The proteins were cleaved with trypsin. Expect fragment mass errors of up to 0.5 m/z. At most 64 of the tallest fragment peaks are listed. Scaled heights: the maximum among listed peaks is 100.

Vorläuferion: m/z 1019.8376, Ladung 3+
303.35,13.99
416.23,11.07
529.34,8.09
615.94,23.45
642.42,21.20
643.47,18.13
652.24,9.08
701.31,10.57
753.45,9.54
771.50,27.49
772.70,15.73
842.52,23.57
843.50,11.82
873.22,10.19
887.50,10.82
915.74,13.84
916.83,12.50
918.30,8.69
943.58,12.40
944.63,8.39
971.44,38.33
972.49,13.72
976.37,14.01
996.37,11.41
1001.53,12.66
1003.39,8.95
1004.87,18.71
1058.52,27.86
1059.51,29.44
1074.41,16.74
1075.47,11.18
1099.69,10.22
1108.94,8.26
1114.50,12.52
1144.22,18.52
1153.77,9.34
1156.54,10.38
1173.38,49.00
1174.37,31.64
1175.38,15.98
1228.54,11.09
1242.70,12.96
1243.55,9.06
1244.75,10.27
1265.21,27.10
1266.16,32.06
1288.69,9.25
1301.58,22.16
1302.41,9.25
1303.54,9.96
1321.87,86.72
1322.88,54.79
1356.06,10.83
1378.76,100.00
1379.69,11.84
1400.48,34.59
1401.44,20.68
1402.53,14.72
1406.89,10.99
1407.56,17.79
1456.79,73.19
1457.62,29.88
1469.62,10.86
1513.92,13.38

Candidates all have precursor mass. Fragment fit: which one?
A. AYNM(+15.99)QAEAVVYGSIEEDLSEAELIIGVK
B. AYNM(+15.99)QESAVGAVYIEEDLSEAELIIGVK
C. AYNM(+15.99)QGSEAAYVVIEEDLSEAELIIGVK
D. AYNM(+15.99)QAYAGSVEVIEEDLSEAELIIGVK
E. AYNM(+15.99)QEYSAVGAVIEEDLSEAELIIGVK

The answer is E.

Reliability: confident
Assigned peaks: y3 (303.35) | y4 (416.23) | y5 (529.34) | y6 (642.42) | y7-18 or b6 (753.45) | y7 (771.50) | y8 (842.52) | y8 13C (843.50) | y9 (971.44) | y9 13C (972.49) | b8 (1003.39) | y10 (1058.52) | b9 (1074.41) | b9 13C (1075.47) | b20-18^2+ (1099.69) | b20^2+ (1108.94) | b21^2+ or y22-18^2+ (1144.22) | b10 (1173.38) | b10 13C (1174.37) | b23^2+ (1265.21) | b12 (1301.58) | b12 13C (1302.41) | b24^2+ (1321.87) | b13 (1400.48) | b13 13C (1401.44) | b26^2+ (1406.89)